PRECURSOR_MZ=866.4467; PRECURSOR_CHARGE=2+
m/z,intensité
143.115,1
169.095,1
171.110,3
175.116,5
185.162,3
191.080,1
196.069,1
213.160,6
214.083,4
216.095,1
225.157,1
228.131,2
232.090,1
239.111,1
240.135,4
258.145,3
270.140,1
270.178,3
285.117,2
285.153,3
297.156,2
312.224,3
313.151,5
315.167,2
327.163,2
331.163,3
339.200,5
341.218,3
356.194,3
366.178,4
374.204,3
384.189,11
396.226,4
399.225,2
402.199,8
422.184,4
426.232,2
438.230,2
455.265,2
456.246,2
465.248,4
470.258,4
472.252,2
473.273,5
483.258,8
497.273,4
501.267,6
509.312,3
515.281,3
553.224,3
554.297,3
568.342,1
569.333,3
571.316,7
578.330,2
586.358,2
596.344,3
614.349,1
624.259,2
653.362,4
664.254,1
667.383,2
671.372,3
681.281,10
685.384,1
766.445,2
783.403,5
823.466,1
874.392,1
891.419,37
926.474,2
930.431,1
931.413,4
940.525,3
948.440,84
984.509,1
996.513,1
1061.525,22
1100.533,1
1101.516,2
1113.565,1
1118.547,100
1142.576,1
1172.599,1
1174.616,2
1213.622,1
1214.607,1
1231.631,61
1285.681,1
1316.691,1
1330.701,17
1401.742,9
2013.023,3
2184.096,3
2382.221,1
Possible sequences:
1. GSSVAVLGLGPIGAMSC(+57.02)R, confident
Mods: carbamidomethylation on C17
Molecular formula: C72H126N22O23S2
Intensity explained: 78%
Backbone bonds with an ion: 13 of 17
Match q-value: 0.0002
From protein: Formaldehyde dismutase (fdm1, A0ABY3YVS7)
Position in protein: 179-196
Species: Streptomyces rimosus
Measured neutral mass: 1730.879 Da
Residues whose order the peaks leave open: G1-S3, P11-I12, S16-C17
Matched peaks: 175.116 y1; 422.184 y3; 553.224 y4; 624.259 y5; 681.281 y6; 891.419 y8; 948.440 y9; 1061.525 y10; 1118.547 y11; 1231.631 y12; 1330.701 y13; 1401.742 y14; 232.090 b3; 331.163 b4; 402.199 b5; 501.267 b6; 614.349 b7; 671.372 b8; 664.254 y6-NH3; 874.392 y8-NH3; 930.431 y9-H2O; 931.413 y9-NH3; 1100.533 y11-H2O; 1101.516 y11-NH3; 1213.622 y12-H2O; 1214.607 y12-NH3; 214.083 b3-H2O; 313.151 b4-H2O; 384.189 b5-H2O; 483.258 b6-H2O; 596.344 b7-H2O; 653.362 b8-H2O; 766.445 b9-H2O; 823.466 b10-H2O; 374.204 a5; 473.273 a6; 586.358 a7; 213.160 internal-VL; 240.135 internal-SVA-H2O; 258.145 internal-SVA; 341.218 internal-AVLG

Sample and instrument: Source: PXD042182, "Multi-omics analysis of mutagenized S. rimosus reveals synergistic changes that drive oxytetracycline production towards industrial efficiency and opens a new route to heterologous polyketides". In terms of species, the sample is from Streptomyces rimosus subsp. rimosus. Experimental condition: material: cells. The peptides come from proteins digested with trypsin. The measurements were made on Q Exactive HF. The software merged each recognised isotope cluster into one peak at charge 1.